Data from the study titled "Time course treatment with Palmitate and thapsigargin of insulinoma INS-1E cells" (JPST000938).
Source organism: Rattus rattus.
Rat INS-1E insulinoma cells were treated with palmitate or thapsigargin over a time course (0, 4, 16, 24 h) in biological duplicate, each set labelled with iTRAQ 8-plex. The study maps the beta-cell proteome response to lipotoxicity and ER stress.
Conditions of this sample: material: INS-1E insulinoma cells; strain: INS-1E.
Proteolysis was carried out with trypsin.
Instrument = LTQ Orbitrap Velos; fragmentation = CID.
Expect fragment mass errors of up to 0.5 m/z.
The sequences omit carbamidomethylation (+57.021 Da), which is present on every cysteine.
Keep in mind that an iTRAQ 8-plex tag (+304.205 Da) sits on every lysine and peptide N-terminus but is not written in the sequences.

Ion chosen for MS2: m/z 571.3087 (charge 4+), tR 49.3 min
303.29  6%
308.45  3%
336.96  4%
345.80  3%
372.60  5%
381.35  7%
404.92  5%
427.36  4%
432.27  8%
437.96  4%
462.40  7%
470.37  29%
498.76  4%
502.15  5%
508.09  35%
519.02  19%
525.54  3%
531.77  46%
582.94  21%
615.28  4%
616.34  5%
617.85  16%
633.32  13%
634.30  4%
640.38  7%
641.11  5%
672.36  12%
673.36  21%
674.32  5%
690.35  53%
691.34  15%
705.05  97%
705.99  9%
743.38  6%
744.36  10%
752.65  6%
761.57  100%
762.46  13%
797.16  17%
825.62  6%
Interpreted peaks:
303.29 → y2
345.80 → y6++
381.35 → y7++
404.92 → b2++
432.27 → y3
437.96 → y8++
462.40 → b3++
519.02 → b4++
582.94 → b5++
616.34 → y5-NH3
633.32 → y5
634.30 → y5 iso1
640.38 → b6++
672.36 → y6-H2O
673.36 → y6-NH3
674.32 → y6-NH3 iso1
690.35 → y6
691.34 → y6 iso1
705.05 → b7++
743.38 → y7-H2O
744.36 → y7-NH3
761.57 → b8++
797.16 → b9++
825.62 → b10++
Rank 1: AKDLQDELAGNSEQR (99%)
Theoretical neutral mass: 2281.2124 Da
Precursor mass error: -2.9 ppm
Matched intensity: 70%
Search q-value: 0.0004
Observed mass: 2281.206 Da